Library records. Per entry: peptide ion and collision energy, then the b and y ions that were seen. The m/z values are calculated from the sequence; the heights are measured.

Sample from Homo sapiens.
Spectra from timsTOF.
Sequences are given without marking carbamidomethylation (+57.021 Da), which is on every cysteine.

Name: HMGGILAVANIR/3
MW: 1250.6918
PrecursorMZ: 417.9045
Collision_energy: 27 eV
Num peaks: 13
269.107 26 b2
326.128 25 b3
383.150 9 b4
402.246 37 y3
435.282 12 y8^2+
473.283 42 y4
492.303 29 y10^2+
496.234 100 b5
572.352 41 y5
609.318 29 b6
643.389 82 y6
680.355 21 b7
756.473 30 y7

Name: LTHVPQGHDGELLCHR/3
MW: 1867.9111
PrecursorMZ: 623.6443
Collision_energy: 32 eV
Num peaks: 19
352.198 16 b3
442.724 28 y7^2+
451.266 26 b4
472.209 11 y3
493.246 23 b9^2+
568.767 20 y9^2+
585.293 8 y4
586.278 19 b11^2+
597.278 23 y10^2+
661.307 29 y11^2+
699.362 18 b13^2+
709.833 100 y12^2+
759.368 30 y13^2+
827.419 9 y6
827.897 22 y14^2+
878.421 14 y15^2+
884.441 13 y7
999.468 12 y8
1193.548 19 y10

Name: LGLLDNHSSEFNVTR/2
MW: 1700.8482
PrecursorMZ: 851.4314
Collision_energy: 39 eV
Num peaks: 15
284.197 23 b3
489.278 31 y4
512.308 57 b5
626.351 25 b6
636.346 15 y5
763.410 33 b7
765.389 27 y6
850.442 26 b8
852.421 100 y7
939.453 49 y8
1066.516 15 b10
1076.512 36 y9
1190.555 26 y10
1305.582 20 y11
1418.666 25 y12

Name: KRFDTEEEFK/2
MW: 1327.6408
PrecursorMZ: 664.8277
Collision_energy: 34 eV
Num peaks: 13
294.181 53 y2
423.224 71 y3
547.299 43 b4
552.266 100 y4
648.346 68 b5
681.309 51 y5
777.389 99 b6
782.357 31 y6
906.432 71 b7
1035.474 90 b8
1044.452 89 y8
1182.543 30 b9
1200.553 66 y9

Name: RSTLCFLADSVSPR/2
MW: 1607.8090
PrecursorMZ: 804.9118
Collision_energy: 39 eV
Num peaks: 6
458.272 35 y4
660.331 50 y6
731.368 97 y7
765.371 32 b6
844.452 100 y8
1151.551 60 y10

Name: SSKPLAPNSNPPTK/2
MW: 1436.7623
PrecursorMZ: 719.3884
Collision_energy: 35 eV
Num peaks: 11
303.166 100 b3
345.213 79 y3
442.266 50 y4
584.340 96 b6
757.384 66 y7
854.437 54 y8
882.468 23 b9
925.474 74 y9
996.511 26 b10
1038.558 20 y10
1135.611 68 y11

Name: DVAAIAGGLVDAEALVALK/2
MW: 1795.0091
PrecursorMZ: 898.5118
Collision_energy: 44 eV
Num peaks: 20
286.140 70 b3
357.177 100 b4
470.261 61 b5
541.298 59 b6
598.320 48 b7
614.424 42 y6
655.341 46 b8
743.466 49 y7
768.425 32 b9
814.503 47 y8
867.493 51 b10
929.530 42 y9
1028.599 56 y10
1141.683 21 y11
1182.600 32 b13
1198.704 20 y12
1255.726 20 y13
1326.763 64 y14
1439.847 39 y15
1465.790 23 b16

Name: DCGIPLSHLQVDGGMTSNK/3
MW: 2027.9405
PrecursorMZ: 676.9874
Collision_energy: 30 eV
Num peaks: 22
276.065 22 b2
333.086 100 b3
348.188 18 y3
446.170 18 b4
454.711 41 y9^2+
637.297 36 y6
643.812 24 y12^2+
687.328 25 y13^2+
694.319 27 y7
743.870 20 y14^2+
792.396 85 y15^2+
809.346 26 y8
848.938 23 y16^2+
877.449 40 y17^2+
880.398 17 b8
908.414 11 y9
957.464 17 y18^2+
1036.473 11 y10
1121.541 22 b10
1149.557 45 y11
1220.609 14 b11
1373.648 8 y13

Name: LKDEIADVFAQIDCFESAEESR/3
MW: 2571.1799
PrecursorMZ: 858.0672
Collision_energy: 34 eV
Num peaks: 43
242.186 55 b2
262.151 56 y2
391.194 98 y3
442.740 77 b8^2+
477.712 20 y8^2+
486.256 42 b4
520.236 41 y4
551.793 84 b10^2+
557.727 46 y9^2+
591.273 26 y5
599.340 29 b5
615.241 81 y10^2+
615.822 31 b11^2+
670.377 57 b6
671.783 42 y11^2+
672.364 42 b12^2+
678.305 100 y6
729.877 80 b13^2+
735.812 33 y12^2+
771.330 35 y13^2+
785.404 51 b7
807.348 74 y7
809.893 84 b14^2+
844.865 55 y14^2+
883.427 29 b15^2+
884.472 46 b8
894.399 50 y15^2+
947.948 47 b16^2+
951.912 40 y16^2+
954.416 66 y8
991.464 66 b17^2+
1026.983 67 b18^2+
1031.541 28 b9
1043.973 18 y18^2+
1102.578 23 b10
1114.447 54 y9
1229.474 27 y10
1230.055 29 y21^2+
1230.636 35 b11
1342.558 20 y11
1343.721 20 b12
1458.747 22 b13
1541.654 33 y13

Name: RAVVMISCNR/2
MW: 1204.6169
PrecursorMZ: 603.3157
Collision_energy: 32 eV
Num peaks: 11
228.146 88 b2
536.225 70 y4
557.323 100 b5
649.309 68 y5
670.407 42 b6
757.439 70 b7
780.349 34 y6
879.418 32 y7
978.486 36 y8
1031.512 33 b9
1049.523 62 y9

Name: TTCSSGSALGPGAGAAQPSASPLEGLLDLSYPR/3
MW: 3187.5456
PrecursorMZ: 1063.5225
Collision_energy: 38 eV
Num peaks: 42
272.172 39 y2
363.133 25 b3
435.235 31 y3
517.287 40 y9^2+
522.267 79 y4
581.809 69 y10^2+
594.219 72 b6
635.351 46 y5
681.251 16 b7
686.877 59 y12^2+
730.393 31 y13^2+
750.378 75 y6
752.288 26 b8
857.954 52 y16^2+
863.462 37 y7
865.372 72 b9
921.983 54 y17^2+
922.393 81 b10
957.502 43 y18^2+
976.546 33 y8
993.021 38 y19^2+
1021.531 20 y20^2+
1033.568 21 y9
1057.050 20 y21^2+
1076.468 48 b12
1134.087 59 y23^2+
1147.505 36 b13
1162.598 100 y24^2+
1162.610 29 y10
1204.526 34 b14
1219.140 43 y25^2+
1254.658 24 y26^2+
1275.563 18 b15
1298.174 31 y27^2+
1326.685 45 y28^2+
1346.600 24 b16
1370.201 48 y29^2+
1372.747 24 y12
1413.717 28 y30^2+
1459.779 16 y13
1474.659 19 b17
1530.816 20 y14